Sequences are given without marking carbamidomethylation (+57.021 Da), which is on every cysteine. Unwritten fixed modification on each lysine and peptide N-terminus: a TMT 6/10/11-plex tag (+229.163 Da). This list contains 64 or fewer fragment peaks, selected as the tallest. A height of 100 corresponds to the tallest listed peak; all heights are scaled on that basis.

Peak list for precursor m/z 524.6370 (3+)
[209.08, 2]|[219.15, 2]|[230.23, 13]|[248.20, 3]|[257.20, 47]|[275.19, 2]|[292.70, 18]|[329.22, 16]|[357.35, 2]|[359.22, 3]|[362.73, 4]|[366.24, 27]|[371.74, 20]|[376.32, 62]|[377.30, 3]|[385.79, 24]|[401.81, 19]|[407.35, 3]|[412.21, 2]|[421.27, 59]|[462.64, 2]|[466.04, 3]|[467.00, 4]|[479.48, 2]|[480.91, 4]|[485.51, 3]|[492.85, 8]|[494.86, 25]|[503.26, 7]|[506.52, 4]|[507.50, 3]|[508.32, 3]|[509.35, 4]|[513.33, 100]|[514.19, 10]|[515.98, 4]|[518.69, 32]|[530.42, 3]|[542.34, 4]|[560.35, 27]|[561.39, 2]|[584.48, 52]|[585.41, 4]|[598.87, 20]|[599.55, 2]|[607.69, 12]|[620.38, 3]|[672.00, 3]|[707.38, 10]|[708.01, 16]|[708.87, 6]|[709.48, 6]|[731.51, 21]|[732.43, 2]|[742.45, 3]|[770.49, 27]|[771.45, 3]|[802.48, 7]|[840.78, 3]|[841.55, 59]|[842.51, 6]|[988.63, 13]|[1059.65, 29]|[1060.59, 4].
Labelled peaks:
376.32,y1 +K
513.33,y2 +H
257.20,y2²⁺
584.48,y3 +A
292.70,y3²⁺
731.51,y4 +F
366.24,y4²⁺
802.48,y5 +A
401.81,y5²⁺
607.69,y10²⁺
503.26,b3 +EGS
560.35,b4 +G
329.22,b5²⁺ +P
770.49,b6 +I
385.79,b6²⁺
841.55,b7 +A
421.27,b7²⁺
988.63,b8 +F
494.86,b8²⁺
1059.65,b9 +A
530.42,b9²⁺
542.34,b4-H2O
518.69,p-H2O³⁺
377.30,y1 M+1
514.19,y2 M+1
561.39,b4 M+1
585.41,y3 M+1
732.43,y4 M+1
771.45,b6 M+1
842.51,b7 M+1
1060.59,b9 M+1
What it could be: {"EGSGPIAFAHK": 0.99}
Modified residues: only the fixed ones; Monoisotopic mass: 1570.8873 Da; Cleavages seen: 9 of 10; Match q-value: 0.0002; Measured neutral mass: 1570.889 Da; Order not fixed by the main ion series: G2-S3

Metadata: The sample is from Homo sapiens. Experimental condition: run type: fraction series; strain: Jurkat; material: cells; health: T-cell acute lymphoblastic leukemia cell line; time: 4 hours; tmt channels: vehicle (DMSO) x3, ALV1 1 µM, ALV2 1 µM; fraction: 15. The proteins underwent trypsin digestion. MS2 spectra: CID, acquired on Orbitrap Fusion Lumos. MS2 resolution: low (0.5 m/z tolerance).